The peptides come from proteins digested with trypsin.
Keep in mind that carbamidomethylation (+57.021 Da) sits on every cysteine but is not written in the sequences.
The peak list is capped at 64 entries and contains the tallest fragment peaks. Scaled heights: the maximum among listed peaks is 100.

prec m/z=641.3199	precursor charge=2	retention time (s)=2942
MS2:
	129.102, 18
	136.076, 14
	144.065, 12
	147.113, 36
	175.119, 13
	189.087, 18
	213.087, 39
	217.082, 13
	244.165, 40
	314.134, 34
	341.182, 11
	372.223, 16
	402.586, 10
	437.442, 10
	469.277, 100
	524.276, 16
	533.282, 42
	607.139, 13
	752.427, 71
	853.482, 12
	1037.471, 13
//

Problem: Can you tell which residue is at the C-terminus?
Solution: Lysine, K.

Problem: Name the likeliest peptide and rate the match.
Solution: DTPDTPSVPPQK, 0.99

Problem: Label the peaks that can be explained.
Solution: [(469.277, "y4"), (752.427, "y7"), (533.282, "y10^2"), (213.087, "int. PD"), (147.113, "y1"), (314.134, "b3"), (189.087, "a2"), (129.102, "y1-18"), (524.276, "y10-18^2"), (372.223, "y3"), (217.082, "b2"), (853.482, "y8")]

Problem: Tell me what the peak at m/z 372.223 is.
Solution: At m/z 372.223 the ion is y3, which denotes the last 3 residues (PQK), charge 1+.

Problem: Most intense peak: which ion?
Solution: The annotation at m/z 469.277 is y4, which stands for the last 4 residues (PPQK), charge 1+.

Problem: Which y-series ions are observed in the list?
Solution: y1, y3, y4, y7, y8 and y10.

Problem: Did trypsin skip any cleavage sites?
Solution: No missed sites.